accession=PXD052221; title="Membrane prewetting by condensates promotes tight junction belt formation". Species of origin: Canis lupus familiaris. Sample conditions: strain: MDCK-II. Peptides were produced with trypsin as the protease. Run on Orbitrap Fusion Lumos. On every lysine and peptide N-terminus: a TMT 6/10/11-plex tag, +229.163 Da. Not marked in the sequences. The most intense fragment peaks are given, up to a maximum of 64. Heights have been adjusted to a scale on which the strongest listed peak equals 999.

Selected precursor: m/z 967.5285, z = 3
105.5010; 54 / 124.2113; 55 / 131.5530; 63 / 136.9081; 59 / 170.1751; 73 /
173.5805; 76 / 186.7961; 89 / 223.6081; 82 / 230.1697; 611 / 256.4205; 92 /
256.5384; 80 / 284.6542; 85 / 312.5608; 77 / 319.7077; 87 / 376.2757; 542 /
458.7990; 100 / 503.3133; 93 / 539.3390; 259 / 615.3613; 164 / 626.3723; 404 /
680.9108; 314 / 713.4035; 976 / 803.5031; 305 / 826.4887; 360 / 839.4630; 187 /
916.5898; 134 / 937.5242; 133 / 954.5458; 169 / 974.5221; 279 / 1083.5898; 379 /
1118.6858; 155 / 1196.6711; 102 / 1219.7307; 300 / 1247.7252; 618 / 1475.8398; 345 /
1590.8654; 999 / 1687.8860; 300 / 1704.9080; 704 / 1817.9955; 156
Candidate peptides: {"SKELTTEIDN(deam)NIEQISSYK": 0.75, "SKELTTEIDNN(deam)IEQISSYK": 0.25}
From protein: Keratin, type I cytoskeletal 10 (KRT10, P13645) | Position in protein: 344-362 | Measured neutral mass: 2899.564 Da
Assignments, taking the likeliest candidate: tag ion = 230.1697, y1 = 376.2757, b4^2 = 458.7990, y2 = 539.3390, b7-18^2 = 615.3613, y3 = 626.3723, b8^2 = 680.9108, y4 = 713.4035, b3 = 803.5031, y5 = 826.4887, b4 = 916.5898, y6-17 = 937.5242, y6 = 954.5458, y7 = 1083.5898, b6 = 1118.6858, y8 = 1196.6711, a7 = 1219.7307, b7 = 1247.7252, b9 = 1475.8398, b10 = 1590.8654, b11-17 = 1687.8860, b11 = 1704.9080, b12 = 1817.9955